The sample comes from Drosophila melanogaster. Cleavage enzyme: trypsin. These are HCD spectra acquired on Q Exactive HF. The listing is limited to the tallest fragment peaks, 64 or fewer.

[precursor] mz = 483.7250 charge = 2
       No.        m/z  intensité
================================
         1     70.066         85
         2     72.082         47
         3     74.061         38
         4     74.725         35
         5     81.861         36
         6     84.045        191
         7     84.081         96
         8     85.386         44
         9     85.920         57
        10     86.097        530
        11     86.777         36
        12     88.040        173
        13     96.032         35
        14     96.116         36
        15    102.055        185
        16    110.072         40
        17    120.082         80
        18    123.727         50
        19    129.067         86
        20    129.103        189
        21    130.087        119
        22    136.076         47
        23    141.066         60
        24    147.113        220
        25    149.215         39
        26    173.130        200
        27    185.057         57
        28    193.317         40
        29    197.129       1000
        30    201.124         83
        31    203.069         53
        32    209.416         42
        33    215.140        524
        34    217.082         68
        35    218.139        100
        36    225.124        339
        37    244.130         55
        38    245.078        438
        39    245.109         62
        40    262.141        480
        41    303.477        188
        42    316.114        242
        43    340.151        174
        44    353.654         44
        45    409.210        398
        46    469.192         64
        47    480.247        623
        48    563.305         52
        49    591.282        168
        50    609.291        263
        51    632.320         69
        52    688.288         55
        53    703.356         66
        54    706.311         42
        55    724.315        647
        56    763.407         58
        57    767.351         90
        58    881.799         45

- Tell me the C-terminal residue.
  Lysine (K)

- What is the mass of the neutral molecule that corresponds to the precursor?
  Taking the proton mass 1.00728 off the m/z and then multiplying by 2 gives 965.435 Da.

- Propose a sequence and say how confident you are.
  ELDEAFDK
Confidence in the match: firm

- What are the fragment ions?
  y1	147.113
y2	262.141
y3	409.210
y4	480.247
y5	609.291
y6	724.315
y1-18	129.103
y1-17	130.087
y2-18	244.130
y5-18	591.282
y6-18	706.311
y6-18^2	353.654
b2-18	225.124
b3-18	340.151
b4-18	469.192
a1	102.055
a2	215.140
internal DE-28	217.082
internal DE	245.078
internal DEA	316.114
imm E-18	84.045
imm K-17	84.081
imm L/I	86.097
imm D	88.040
imm F	120.082

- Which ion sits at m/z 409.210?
  Assignment for m/z 409.210: y3, i.e. the last 3 residues (FDK), charge 1+.

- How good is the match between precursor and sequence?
  Compared with the calculated m/z (483.7244), the error amounts to +1.3 ppm.

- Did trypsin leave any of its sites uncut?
  Missed cleavages: none.

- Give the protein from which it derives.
  Myosin heavy chain, non-muscle (zip, Q99323), residues 1575 to 1582.